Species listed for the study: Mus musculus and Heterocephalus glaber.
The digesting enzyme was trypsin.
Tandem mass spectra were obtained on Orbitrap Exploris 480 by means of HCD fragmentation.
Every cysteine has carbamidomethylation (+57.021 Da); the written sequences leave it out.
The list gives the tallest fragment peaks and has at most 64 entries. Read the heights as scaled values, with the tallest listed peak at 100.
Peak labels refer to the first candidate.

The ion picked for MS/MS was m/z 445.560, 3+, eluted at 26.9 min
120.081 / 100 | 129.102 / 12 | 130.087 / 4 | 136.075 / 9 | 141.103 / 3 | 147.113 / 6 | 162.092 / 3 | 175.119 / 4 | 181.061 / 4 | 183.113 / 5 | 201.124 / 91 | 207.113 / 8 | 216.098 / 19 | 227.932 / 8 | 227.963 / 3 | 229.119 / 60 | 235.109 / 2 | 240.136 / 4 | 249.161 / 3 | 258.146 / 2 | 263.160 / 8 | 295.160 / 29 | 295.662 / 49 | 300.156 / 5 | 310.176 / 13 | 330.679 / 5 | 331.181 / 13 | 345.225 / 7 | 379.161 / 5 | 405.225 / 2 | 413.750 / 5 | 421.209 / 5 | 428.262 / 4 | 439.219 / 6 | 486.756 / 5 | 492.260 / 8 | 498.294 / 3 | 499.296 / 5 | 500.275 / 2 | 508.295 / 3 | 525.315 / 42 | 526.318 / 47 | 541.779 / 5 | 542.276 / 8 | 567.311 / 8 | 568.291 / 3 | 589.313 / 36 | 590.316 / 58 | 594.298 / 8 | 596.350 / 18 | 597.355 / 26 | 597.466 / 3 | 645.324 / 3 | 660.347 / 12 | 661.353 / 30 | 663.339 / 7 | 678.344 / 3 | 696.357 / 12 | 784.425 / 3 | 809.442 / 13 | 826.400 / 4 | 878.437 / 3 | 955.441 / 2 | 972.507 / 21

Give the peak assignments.
147.113 is y1+, 310.176 is y2+, 439.219 is y3+, 567.311 is y4+, 696.357 is y5+, 809.442 is y6+, 405.225 is y6++, 972.507 is y7+, 486.756 is y7++, 594.298 is y9++, 235.109 is b2+, 129.102 is y1-H2O+, 130.087 is y1-NH3+, 421.209 is y3-H2O+, 678.344 is y5-H2O+, 541.779 is y8-H2O++, 542.276 is y8-NH3++, 878.437 is b7-H2O+, 207.113 is a2+, 379.161 is internal SQY, 500.275 is internal LEKE, 120.081 is Imm-F, 136.075 is Imm-Y

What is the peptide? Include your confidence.
FSQYLEKEYK
Chance of being right: 99%